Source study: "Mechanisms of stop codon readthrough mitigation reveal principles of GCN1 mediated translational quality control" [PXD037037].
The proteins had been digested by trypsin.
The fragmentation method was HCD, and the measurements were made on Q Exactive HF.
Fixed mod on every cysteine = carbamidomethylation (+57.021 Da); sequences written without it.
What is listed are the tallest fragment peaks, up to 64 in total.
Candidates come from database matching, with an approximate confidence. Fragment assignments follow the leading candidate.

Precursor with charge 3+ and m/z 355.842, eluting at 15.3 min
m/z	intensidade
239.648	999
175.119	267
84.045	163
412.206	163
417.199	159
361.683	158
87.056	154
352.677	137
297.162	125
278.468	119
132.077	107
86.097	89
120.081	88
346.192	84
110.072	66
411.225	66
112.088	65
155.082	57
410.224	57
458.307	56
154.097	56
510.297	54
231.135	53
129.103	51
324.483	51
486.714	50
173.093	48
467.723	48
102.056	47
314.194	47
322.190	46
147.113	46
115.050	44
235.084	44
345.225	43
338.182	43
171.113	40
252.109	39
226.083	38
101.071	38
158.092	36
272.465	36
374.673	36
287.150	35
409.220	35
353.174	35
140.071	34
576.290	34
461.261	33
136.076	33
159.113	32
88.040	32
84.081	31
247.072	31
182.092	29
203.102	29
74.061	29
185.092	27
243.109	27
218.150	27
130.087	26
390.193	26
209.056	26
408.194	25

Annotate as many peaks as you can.
y1 (175.119); y3^2 (239.648); y4^2 (297.162); y5^2 (361.683); y6^2 (412.206); b2 (243.109); y1-17 (158.092); y2-17 (314.194); y3-17 (461.261); y3-17^2 (231.135); y4-17 (576.290); y5-18^2 (352.677); y5-17^2 (353.174); y7-17^2 (467.723); b2-17 (226.083); a1 (87.056); immonium T (74.061); immonium E-18 (84.045); immonium D (88.040); immonium Q (101.071); immonium E (102.056); immonium R-17 (112.088); immonium F (120.081)

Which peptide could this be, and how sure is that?
NQTEDFRR [very high, 99%]

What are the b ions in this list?
b2.

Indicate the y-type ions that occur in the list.
y1, y3, y4, y5 and y6.